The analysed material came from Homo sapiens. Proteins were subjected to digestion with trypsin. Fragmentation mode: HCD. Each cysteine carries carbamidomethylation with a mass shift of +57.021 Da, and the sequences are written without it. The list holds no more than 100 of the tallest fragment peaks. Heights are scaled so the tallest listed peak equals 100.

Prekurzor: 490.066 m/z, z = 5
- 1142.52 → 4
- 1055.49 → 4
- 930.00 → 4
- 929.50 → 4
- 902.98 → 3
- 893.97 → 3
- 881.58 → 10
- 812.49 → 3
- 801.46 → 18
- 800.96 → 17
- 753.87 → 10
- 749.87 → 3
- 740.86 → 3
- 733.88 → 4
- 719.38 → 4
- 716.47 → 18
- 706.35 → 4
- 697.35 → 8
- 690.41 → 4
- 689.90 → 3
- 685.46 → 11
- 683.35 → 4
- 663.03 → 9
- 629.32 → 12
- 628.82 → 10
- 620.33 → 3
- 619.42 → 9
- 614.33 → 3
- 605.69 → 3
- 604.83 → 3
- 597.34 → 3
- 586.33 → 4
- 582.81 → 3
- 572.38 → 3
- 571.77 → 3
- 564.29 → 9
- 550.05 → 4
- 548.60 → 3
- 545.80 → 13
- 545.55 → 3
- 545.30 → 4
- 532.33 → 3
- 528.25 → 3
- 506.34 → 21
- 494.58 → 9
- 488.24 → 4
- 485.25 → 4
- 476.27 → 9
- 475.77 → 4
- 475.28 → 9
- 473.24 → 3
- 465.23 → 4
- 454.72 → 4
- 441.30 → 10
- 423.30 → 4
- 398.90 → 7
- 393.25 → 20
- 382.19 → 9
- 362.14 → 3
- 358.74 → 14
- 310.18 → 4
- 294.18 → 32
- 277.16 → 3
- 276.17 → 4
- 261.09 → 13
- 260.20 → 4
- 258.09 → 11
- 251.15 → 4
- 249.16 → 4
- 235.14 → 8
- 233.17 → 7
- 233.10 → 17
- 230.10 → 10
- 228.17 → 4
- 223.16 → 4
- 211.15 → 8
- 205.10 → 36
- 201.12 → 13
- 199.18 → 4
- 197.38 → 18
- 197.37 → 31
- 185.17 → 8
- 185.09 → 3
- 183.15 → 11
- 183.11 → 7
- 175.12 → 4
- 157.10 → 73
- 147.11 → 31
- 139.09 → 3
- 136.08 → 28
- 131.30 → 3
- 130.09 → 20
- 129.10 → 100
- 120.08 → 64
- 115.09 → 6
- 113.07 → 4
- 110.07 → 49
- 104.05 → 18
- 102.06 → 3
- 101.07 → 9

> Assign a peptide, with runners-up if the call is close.
TMEVKPCPFRPYHSPLLVFK (99%)

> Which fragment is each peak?
129.10 [y1-H2O], 120.08 [immonium F], 110.07 [immonium H], 205.10 [a2], 294.18 [y2], 147.11 [y1], 136.08 [immonium Y], 506.34 [y4], 393.25 [y3], 130.09 [y1-NH3], 801.46 [y13 2+ isotope], 104.05 [immonium M], 716.47 [y6], 233.10 [b2], 800.96 [y13 2+], 358.74 [y6 2+], 753.87 [b12 2+], 564.29 [internal FRPY], 619.42 [y5], 930.00 [y15 2+ isotope], 423.30 [internal PLLV], 276.17 [y2-H2O], 929.50 [y15 2+], 548.60 [b13 3+], 102.06 [immonium E], 362.14 [b3], 277.16 [y2-NH3]

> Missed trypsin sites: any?
No missed cleavages.

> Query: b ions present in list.
b2, b3, b12 and b13.

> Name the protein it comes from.
Zinc finger C3H1 domain-containing protein (ZFC3H1, O60293), residues 1135 to 1154.

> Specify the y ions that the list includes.
y1, y2, y3, y4, y5, y6, y13 and y15.